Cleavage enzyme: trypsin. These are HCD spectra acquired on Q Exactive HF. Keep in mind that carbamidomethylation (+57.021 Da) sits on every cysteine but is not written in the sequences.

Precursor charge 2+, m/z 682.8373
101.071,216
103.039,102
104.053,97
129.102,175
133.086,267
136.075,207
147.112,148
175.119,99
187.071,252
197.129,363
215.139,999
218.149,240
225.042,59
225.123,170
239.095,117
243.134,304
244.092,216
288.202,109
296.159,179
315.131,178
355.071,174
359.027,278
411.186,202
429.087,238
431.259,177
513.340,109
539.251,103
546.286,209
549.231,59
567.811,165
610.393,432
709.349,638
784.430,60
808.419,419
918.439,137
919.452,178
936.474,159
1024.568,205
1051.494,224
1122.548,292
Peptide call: ELADQVYDNVAK, probability 99%
Calculated monoisotopic mass: 1363.6620 Da | Precursor error: -1.4 ppm | Backbone bonds with an ion: 9 of 11 | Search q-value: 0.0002 | Observed mass: 1363.660 Da
Fragment annotation: 215.139 (a2+), 709.349 (y6+), 808.419 (y7+), 243.134 (b2+), 1122.548 (y10+), 187.071 (internal AD), 218.149 (y2+), 1051.494 (y9+), 244.092 (internal DQ), 101.071 (immonium Q), 546.286 (y5+), 136.075 (immonium Y), 411.186 (b4-H2O+), 296.159 (b3-H2O+), 315.131 (internal ADQ), 919.452 (y8-NH3+), 431.259 (y4+), 129.102 (y1-H2O+), 225.123 (b2-H2O+), 936.474 (y8+), 147.112 (y1+)